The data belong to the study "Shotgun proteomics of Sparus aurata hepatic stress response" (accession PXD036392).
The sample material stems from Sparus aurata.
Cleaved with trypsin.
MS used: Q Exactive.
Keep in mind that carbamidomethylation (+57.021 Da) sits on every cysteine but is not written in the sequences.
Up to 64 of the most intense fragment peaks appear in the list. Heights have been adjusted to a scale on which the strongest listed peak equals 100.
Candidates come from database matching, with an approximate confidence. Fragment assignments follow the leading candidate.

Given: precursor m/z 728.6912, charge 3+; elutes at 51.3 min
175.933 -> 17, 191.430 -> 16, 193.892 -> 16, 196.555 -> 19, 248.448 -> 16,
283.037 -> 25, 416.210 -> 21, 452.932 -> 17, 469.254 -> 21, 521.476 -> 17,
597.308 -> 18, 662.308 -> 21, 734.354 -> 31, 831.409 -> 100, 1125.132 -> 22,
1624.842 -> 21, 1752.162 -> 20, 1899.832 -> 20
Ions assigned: 734.354 y6 | 831.409 y7 | 416.210 y7^2 | 469.254 b4 | 597.308 b5
Top hit: LFHAQGEASVGQQPPNSFNR (confidence 0.60); else other (confidence 0.40)